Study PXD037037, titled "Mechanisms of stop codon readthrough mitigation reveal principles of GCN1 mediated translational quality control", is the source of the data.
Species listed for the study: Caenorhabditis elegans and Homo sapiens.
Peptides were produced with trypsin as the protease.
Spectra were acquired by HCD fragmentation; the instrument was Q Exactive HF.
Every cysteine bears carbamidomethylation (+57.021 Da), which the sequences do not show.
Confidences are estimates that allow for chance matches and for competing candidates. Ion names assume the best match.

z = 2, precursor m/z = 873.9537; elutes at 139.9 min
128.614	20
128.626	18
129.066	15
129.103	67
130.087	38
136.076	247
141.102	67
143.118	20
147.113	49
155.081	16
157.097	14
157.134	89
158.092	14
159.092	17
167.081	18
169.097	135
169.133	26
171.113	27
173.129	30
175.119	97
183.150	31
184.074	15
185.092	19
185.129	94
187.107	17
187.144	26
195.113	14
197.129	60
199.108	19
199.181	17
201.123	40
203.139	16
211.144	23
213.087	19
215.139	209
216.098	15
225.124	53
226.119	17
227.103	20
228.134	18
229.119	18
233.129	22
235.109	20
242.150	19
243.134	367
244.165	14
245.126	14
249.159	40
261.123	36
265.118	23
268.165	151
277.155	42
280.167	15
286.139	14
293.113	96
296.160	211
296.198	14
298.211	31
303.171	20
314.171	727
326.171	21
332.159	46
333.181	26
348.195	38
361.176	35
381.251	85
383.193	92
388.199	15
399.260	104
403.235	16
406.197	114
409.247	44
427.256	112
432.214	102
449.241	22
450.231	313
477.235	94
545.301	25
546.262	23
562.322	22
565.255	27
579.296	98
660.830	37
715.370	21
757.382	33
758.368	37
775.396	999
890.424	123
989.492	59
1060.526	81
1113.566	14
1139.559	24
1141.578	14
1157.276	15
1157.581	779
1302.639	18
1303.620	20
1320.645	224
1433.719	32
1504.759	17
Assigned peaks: 175.12: y1 +R, 450.23: y4 +STS, 565.26: y5 +D, 775.40: y7 +PL, 890.42: y8 +D, 989.49: y9 +V, 1060.53: y10 +A, 1157.58: y11 +P, 579.30: y11²⁺, 1320.65: y12 +Y, 660.83: y12²⁺, 1433.72: y13 +I, 1504.76: y14 +A, 243.13: b2 +EL, 314.17: b3 +A, 427.26: b4 +I, 158.09: y1-NH3, 245.13: y2-NH3, 757.38: y7-H2O, 758.37: y7-NH3, 1302.64: y12-H2O, 1303.62: y12-NH3, 225.12: b2-H2O, 296.16: b3-H2O, 409.25: b4-H2O, 215.14: a2, 399.26: a4, 141.10: PA-CO internal, 143.12: AV-CO internal, 157.13: LA-CO internal, 169.10: PA internal, 171.11: AV internal, 183.15: PL-CO internal, 185.09: DP-CO internal, 185.13: LA internal, 201.12: LD-CO internal, 211.14: PL internal, 213.09: DP internal, 229.12: LD internal, 233.13: YP-CO internal, 249.16: IY-CO internal, 261.12: YP internal, 268.17: PAV internal, 277.16: IY internal, 286.14: AVD internal, 298.21: LAI internal, 326.17: DPL internal, 332.16: YPA internal, 348.20: AIY internal, 383.19: PAVD internal, 136.08: imm(Y)
Proposed sequence: ELAIYPAVDPLDSTSR
Confidence in the match: 99%
Modified residues: none; Elemental formula: C77H123N19O27; Calculated monoisotopic mass: 1745.8836 Da; Precursor mass error: +5.3 ppm; Protein: ATP synthase subunit beta, mitochondrial (atp-2, P46561); Position in protein: 400-415; Termini: one end was not made by the enzyme